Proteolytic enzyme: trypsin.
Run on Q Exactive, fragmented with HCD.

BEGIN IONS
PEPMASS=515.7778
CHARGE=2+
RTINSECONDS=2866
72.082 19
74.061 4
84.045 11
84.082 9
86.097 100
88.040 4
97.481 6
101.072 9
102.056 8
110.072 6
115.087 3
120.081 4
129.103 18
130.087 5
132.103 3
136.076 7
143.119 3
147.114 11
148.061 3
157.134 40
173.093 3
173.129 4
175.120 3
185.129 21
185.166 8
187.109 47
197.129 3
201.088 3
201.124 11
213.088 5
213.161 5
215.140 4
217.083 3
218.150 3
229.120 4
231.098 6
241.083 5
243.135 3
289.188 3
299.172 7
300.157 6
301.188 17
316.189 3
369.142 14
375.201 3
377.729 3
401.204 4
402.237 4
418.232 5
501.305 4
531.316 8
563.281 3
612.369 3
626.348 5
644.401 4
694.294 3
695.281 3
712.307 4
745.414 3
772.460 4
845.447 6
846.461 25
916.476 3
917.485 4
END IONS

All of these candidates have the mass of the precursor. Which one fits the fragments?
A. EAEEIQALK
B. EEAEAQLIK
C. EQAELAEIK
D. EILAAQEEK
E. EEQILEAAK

(E)

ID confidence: very high
Peak annotations: 84.05 (imm. E-18); 84.08 (imm. K-17); 86.10 (imm. L/I); 101.07 (imm. Q); 102.06 (a1); 129.10 (y1-18); 130.09 (y1-17); 147.11 (y1); 201.12 (y2-17); 218.15 (y2); 231.10 (a2); 241.08 (b2-18); 289.19 (y3); 369.14 (b3-18); 377.73 (y7-18^2+); 401.20 (y4-17); 418.23 (y4); 531.32 (y5); 644.40 (y6); 772.46 (y7)